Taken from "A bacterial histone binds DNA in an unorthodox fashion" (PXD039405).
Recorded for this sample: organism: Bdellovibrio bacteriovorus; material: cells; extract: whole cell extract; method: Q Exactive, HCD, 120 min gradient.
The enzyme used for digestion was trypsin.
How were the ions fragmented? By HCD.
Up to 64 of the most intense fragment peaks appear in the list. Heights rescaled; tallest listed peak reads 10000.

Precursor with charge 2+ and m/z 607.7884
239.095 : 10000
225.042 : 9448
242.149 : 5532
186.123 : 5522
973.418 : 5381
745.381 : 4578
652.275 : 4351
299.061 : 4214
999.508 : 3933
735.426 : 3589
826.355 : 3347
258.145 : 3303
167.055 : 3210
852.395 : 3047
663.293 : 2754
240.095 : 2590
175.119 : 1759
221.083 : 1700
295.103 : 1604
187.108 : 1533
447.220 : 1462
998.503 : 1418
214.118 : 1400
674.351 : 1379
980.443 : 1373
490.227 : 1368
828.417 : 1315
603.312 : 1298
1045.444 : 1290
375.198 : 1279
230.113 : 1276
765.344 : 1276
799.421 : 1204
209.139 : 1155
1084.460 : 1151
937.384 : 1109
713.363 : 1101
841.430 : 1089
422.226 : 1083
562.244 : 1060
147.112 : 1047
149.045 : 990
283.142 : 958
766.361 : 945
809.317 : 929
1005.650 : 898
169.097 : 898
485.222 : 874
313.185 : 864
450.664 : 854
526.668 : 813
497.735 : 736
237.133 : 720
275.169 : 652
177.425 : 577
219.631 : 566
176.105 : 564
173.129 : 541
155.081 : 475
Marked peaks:
147.11 y1 +K
275.17 y2 +Q
447.22 y4 +GD
562.24 y5 +N(+0.98)
663.29 y6 +T
826.36 y7 +Y
973.42 y8 +F
242.15 b2 +IQ
258.15 y2-NH3
809.32 y7-NH3
1084.46 y9-NH3
Rank 1: IQFYTN(+0.98)GDQK - 99%
PTMs: deamidation on N6; Elemental formula: C54H79N13O19; Calculated mass: 1213.5615 Da; Precursor mass error: +0.6 ppm; Bond coverage: 7 of 9; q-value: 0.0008; From protein: Uncharacterized protein (Bd3604, Q6MHE5); Protein positions: 62-71